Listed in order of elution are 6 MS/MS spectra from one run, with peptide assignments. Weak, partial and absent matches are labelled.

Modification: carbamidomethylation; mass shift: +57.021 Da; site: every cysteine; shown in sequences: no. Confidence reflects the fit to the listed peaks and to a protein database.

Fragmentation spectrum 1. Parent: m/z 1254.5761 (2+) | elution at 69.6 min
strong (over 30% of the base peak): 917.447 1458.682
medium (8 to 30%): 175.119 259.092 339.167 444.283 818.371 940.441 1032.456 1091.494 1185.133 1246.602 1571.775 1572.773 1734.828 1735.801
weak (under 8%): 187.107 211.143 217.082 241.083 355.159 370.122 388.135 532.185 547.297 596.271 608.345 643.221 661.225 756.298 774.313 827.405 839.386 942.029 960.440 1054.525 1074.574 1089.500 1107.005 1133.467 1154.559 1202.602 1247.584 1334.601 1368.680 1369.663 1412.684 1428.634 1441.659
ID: SGEEEELYLPDTIDVGTS[+27.9949]NQQR
Assignment confidence: very low, 30%
Next best: SGEEEELYLPDTIDVGT[+27.9949]SNQQR, very low, 10%
Measured neutral mass: 2507.138 Da
Fragment annotation for the leading candidate: {"1458.682": "y13", "917.447": "y8", "1572.773": "y14 isotope", "1246.602": "y11", "1571.775": "y14", "175.119": "y1", "1032.456": "y9", "1734.828": "y15", "818.371": "y7", "259.092": "EE internal", "643.221": "b6-H2O", "661.225": "b6", "774.313": "b7", "217.082": "DT internal", "388.135": "EEE internal", "241.083": "EE-H2O internal", "1441.659": "y13-NH3", "756.298": "b7-H2O", "532.185": "b5", "211.143": "LP internal", "370.122": "EEE-H2O internal"}

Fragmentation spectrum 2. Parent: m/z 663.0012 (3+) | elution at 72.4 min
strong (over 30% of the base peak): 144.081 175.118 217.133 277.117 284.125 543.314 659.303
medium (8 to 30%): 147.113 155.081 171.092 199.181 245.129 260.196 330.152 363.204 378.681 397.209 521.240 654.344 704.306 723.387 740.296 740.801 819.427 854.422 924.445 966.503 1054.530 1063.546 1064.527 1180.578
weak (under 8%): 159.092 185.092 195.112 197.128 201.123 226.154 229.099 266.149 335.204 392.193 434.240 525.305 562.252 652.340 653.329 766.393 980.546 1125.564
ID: [+26.0157]-DYKEPPPAPFFEPGELK
Assignment confidence: high, 85%
Mods: an acetaldehyde adduct on the N-terminus | Theoretical neutral mass: 1985.9775 Da | Precursor mass error: +2.2 ppm | Share of listed intensity explained: 64% | Measured neutral mass: 1985.982 Da
Fragment annotation: {"543.314": "y5", "277.117": "a2", "217.133": "PF-CO internal", "659.303": "b5", "284.125": "EPG internal", "1063.546": "y9", "147.113": "y1", "819.427": "y7", "363.204": "PPPA internal", "245.129": "PF internal", "397.209": "PGEL internal", "378.681": "b6^2+", "924.445": "b8", "260.196": "y2", "330.152": "b5^2+", "654.344": "y6-H2O", "521.240": "PFFE internal", "155.081": "PG internal", "562.252": "b4", "266.149": "PPA internal", "195.112": "PP internal", "525.305": "y5-H2O"}

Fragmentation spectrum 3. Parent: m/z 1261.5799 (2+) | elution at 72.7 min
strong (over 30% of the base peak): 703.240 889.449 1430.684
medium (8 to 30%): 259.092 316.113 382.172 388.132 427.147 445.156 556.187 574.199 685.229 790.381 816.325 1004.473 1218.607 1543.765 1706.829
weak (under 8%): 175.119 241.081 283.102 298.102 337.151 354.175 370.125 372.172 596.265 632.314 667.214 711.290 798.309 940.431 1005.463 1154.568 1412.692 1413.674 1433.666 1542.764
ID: [+42.0106]-SGEEEELYLPDTIDVGTSNQQR
Assignment confidence: high, 85%
Mods: acetylation on the N-terminus | Theoretical neutral mass: 2521.1456 Da | Precursor mass error: -0.1 ppm | Share of listed intensity explained: 88% | Measured neutral mass: 2521.145 Da
Fragment annotation: {"1430.684": "y13", "703.240": "b6", "889.449": "y8", "1543.765": "y14", "816.325": "b7", "574.199": "b5", "790.381": "y7", "1218.607": "y11", "685.229": "b6-H2O", "445.156": "b4", "1004.473": "y9", "1706.829": "y15", "556.187": "b5-H2O", "316.113": "b3", "427.147": "b4-H2O", "259.092": "EE internal", "388.132": "EEE internal", "175.119": "y1", "241.081": "EE-H2O internal", "798.309": "b7-H2O", "632.314": "y5", "298.102": "b3-H2O", "370.125": "EEE-H2O internal"}

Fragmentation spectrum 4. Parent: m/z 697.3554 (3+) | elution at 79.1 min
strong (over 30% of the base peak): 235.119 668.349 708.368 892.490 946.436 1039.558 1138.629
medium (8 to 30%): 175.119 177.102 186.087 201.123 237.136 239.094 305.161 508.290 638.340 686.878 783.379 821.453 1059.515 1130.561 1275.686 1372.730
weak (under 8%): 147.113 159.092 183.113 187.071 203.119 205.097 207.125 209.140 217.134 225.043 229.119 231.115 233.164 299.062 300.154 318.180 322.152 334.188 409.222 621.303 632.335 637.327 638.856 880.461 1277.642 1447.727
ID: IDGNELGLFAIYDGHLGER as its M+1 isotope
Assignment confidence: high, 85%
Mods: none | Theoretical neutral mass: 2088.0276 Da | Share of listed intensity explained: 23% | Measured neutral mass: 2089.044 Da (M+1 peak)
Fragment annotation: {"946.436": "y8", "668.349": "y6", "175.119": "y1", "1130.561": "y10", "201.123": "a2", "1059.515": "y9", "783.379": "y7", "1277.642": "y11", "300.154": "ELG internal", "318.180": "GLF internal", "1447.727": "y13", "229.119": "b2"}

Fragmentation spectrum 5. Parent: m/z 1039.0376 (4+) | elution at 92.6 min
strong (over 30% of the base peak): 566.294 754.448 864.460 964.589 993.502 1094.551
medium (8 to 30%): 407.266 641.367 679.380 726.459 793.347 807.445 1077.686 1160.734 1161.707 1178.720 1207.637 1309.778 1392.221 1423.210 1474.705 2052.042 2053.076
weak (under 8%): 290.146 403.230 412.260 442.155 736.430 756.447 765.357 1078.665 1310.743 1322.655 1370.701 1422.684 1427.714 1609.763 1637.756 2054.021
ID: [+26.0157]-KGSITQIPILTMPNDDITHPTPDLTGYITEGQIYIDR
Assignment confidence: moderate, 80%
Measured neutral mass: 4152.121 Da
Fragment annotation: {"1094.551": "y9", "754.448": "b7", "864.460": "y7", "964.589": "b9", "993.502": "y8", "566.294": "y4", "1207.637": "y10", "679.380": "y5", "726.459": "a7", "641.367": "b6", "807.445": "y6", "1178.720": "b11", "2052.042": "y18", "1161.707": "b11-NH3", "1392.221": "b26^2+", "290.146": "y2", "403.230": "y3", "736.430": "b7-H2O", "1427.714": "y12", "412.260": "b4", "1422.684": "y25^2+", "1370.701": "y11"}

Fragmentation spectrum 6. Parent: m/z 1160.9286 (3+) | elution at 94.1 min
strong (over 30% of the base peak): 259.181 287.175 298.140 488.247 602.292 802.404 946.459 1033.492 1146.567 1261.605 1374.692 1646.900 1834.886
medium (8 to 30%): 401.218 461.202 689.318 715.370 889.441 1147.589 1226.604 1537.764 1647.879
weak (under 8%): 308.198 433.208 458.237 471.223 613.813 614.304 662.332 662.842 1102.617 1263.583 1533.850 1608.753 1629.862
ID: [+26.0157]-IFNGSGKPIDNGPPILPEAYLDISGSSINPSER
Assignment confidence: moderate, 75%
Measured neutral mass: 3479.764 Da
Fragment annotation: {"1033.492": "y10", "1834.886": "y17", "946.459": "y9", "1261.605": "y12", "259.181": "a2", "1146.567": "y11", "488.247": "y4", "298.140": "PEA internal", "602.292": "b6", "1374.692": "y13", "802.404": "y7", "1646.900": "b16", "287.175": "b2", "1147.589": "y22-H2O^2+", "1226.604": "b12", "689.318": "PEAYLD internal", "1537.764": "y14", "889.441": "y8", "715.370": "y6", "461.202": "PEAY internal", "401.218": "b3", "458.237": "b4", "662.332": "b13^2+", "613.813": "b12^2+", "308.198": "PPI internal", "1629.862": "b16-NH3", "471.223": "y4-NH3"}

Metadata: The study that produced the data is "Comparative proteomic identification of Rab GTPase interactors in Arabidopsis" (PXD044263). The sample was sourced from Arabidopsis thaliana. The study sought candidate interactors of post-Golgi Rab GTPases in Arabidopsis roots. GFP-tagged RAB-A5c, RAB-A2a and RAB-G3f were pulled down with anti-GFP beads from crosslinked microsomes, with untagged wild-type Col-0 plants as control, about three replicates per line. Interactor lists were ranked by comparing the proteomes. Sample details: strain: Col-0; material: roots; treatment: naphthyl acetic acid; dose: 5 µM; time: 3 days after treatment (17 days growth); medium: 0.3x Murashige and Skoog, 1% sucrose, liquid; extract: anti-GFP co-immunoprecipitation of crosslinked microsomes. Digested with trypsin. Data were collected on Q Exactive.